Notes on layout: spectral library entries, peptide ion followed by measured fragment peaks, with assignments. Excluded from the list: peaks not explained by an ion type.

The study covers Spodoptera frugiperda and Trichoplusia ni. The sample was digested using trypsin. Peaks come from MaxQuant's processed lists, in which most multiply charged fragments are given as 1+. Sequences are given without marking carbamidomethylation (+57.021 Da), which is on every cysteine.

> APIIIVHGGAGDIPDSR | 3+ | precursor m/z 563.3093
110.072 (0.34) imm. H
141.102 (0.35) a2
158.092 (0.02) y1-NH3
169.097 (0.33) b2
175.119 (0.07) y1
183.149 (0.39) PI-CO internal
185.165 (0.08) IV-CO internal
195.088 (0.07) HG internal
199.181 (0.19) II-CO internal
209.140 (0.04) VH-CO internal
211.144 (0.19) PI internal
213.087 (0.05) PD internal
213.160 (0.05) IV internal
227.175 (0.23) II internal
237.135 (0.10) VH internal
237.619 (0.06) y4++
244.141 (0.01) y2-H2O
245.124 (0.03) y2-NH3
262.151 (1.00) y2
282.182 (0.08) b3
294.155 (0.03) VHG internal
300.117 (0.01) PDS internal
323.146 (0.03) HGGA internal
324.230 (0.12) PII internal
340.260 (0.08) III internal
350.218 (0.05) IVH internal
367.271 (0.02) a4
377.178 (0.03) y3
395.265 (0.03) b4
407.240 (0.01) IVHG internal
437.312 (0.05) PIII internal
439.328 (0.02) IIIV internal
457.204 (0.05) y4-NH3
463.302 (0.04) IIVH internal
474.231 (0.23) y4
536.380 (0.02) PIIIV internal
587.315 (0.33) y5
673.440 (0.02) PIIIVH internal
702.341 (0.02) y6
759.363 (0.05) y7
830.399 (0.04) y8
887.420 (0.13) y9
944.443 (0.48) y10
1063.490 (0.04) y11-H2O
1081.502 (0.58) y11
1101.605 (0.03) b12
1180.572 (0.16) y12
1293.656 (0.07) y13
1406.738 (0.11) y14
1616.871 (0.01) y16
ID confidence: very high, 99%

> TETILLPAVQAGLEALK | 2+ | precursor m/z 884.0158
129.102 (0.34) y1-H2O
130.086 (0.15) y1-NH3
147.113 (0.28) y1
203.103 (0.08) a2
213.087 (0.10) b2-H2O
231.097 (0.27) b2
242.150 (0.03) AGL internal
268.165 (0.08) PAV internal
310.212 (0.10) TIL-H2O internal
314.135 (0.39) b3-H2O
328.223 (0.14) TIL internal
332.147 (0.28) b3
427.220 (0.36) b4-H2O
445.231 (0.17) b4
460.277 (0.03) y4
530.317 (0.06) a5
540.304 (0.22) b5-H2O
558.313 (0.05) b5
630.383 (0.07) y6
701.416 (0.12) y7
812.454 (0.06) y8-NH3
928.551 (0.03) y9
1096.637 (1.00) y11
1209.722 (0.14) y12
1322.808 (0.06) y13
ID confidence: very high, 99%

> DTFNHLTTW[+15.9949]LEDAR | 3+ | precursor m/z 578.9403
110.072 (0.33) imm. H
120.081 (0.69) imm. F
158.093 (0.07) y1-NH3
159.092 (0.04) imm. W
175.119 (0.29) y1
187.144 (0.07) LT-CO internal
189.087 (0.24) a2
197.128 (0.04) LT-H2O internal
199.071 (0.04) b2-H2O
215.139 (0.07) LT internal
217.082 (0.10) b2
223.156 (0.05) HL-CO internal
229.129 (0.04) y2-NH3
243.132 (0.04) LE internal
246.156 (1.00) y2
249.124 (0.07) TF internal
251.150 (0.09) HL internal
252.109 (0.09) NH internal
358.162 (0.03) LED internal
361.184 (0.11) y3
365.193 (0.06) NHL internal
399.177 (0.11) FNH internal
415.193 (0.04) b7++
472.217 (0.03) y4-H2O
490.225 (0.24) y4
512.263 (0.04) FNHL internal
587.258 (0.13) a5
603.310 (0.35) y5
615.249 (0.18) b5
700.344 (0.05) a6
728.336 (0.11) b6
805.390 (0.05) y6
811.369 (0.09) b7-H2O
829.379 (0.04) b7
1007.478 (0.03) y8
ID confidence: high, 90%

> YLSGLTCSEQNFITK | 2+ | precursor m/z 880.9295
120.081 (0.14) imm. F
129.102 (0.15) y1-H2O
130.086 (0.09) y1-NH3
133.043 (0.04) imm. C(cam)
136.076 (1.00) imm. Y
143.118 (0.03) GL-CO internal
145.061 (0.03) SG internal
147.113 (0.17) y1
171.113 (0.02) GL internal
183.113 (0.02) LS-H2O internal
187.144 (0.02) LT-CO internal
197.129 (0.04) LT-H2O internal
201.123 (0.06) LS internal
215.139 (0.06) LT internal
230.150 (0.08) y2-H2O
240.134 (0.09) LSG-H2O internal
243.109 (0.03) QN internal
248.071 (0.02) CS internal
248.161 (0.26) y2
249.160 (0.81) a2
258.145 (0.24) LSG internal
262.085 (0.05) TC internal
277.155 (0.31) b2
343.234 (0.06) y3-H2O
359.193 (0.07) SGLT internal
361.245 (0.11) y3
362.206 (0.05) FIT internal
364.187 (0.05) b3
371.230 (0.04) LSGL internal
390.177 (0.04) QNF internal
393.215 (0.04) a4
403.198 (0.06) b4-H2O
421.208 (0.09) b4
505.175 (0.03) CSEQ internal
506.296 (0.05) a5
508.313 (0.11) y4
519.221 (0.03) EQNF internal
534.294 (0.02) b5
622.358 (0.13) y5
733.392 (0.04) y6-NH3
750.417 (0.09) y6
949.455 (0.02) y8-NH3
966.488 (0.24) y8
1109.493 (0.06) y9-NH3
1126.520 (0.27) y9
1209.547 (0.04) y10-H2O
1227.566 (0.32) y10
1340.656 (0.02) y11
1397.677 (0.07) y12
1466.695 (0.03) y13-H2O
1484.703 (0.17) y13
ID confidence: very high, 99%

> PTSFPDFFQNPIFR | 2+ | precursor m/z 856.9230
120.081 (0.24) imm. F
171.113 (0.21) a2
175.119 (0.17) y1
181.097 (0.18) b2-H2O
183.150 (0.05) PI-CO internal
185.092 (0.03) PD-CO internal
199.108 (0.22) b2
207.113 (0.04) SF-CO internal
211.144 (0.04) PI internal
213.087 (0.10) PD internal
235.108 (0.03) SF internal
243.110 (0.02) QN internal
245.129 (0.01) FP internal
268.129 (0.44) b3-H2O
286.140 (0.20) b3
305.160 (0.03) y2-NH3
322.188 (0.04) y2
360.154 (0.07) FPD internal
405.214 (0.12) a4
415.196 (0.07) b4-H2O
433.210 (0.03) b4
507.224 (0.02) FPDF internal
515.303 (0.02) y4-NH3
532.324 (0.14) y4
629.341 (0.03) y5-NH3
646.366 (0.10) y5
749.327 (0.03) PDFFQN internal
757.393 (0.01) y6-NH3
774.426 (0.09) y6
921.494 (0.15) y7
1068.563 (0.36) y8
1183.587 (0.11) y9
1280.642 (1.00) y10
1427.717 (0.07) y11
1514.746 (0.06) y12
1615.788 (0.08) y13
ID confidence: very high, 99%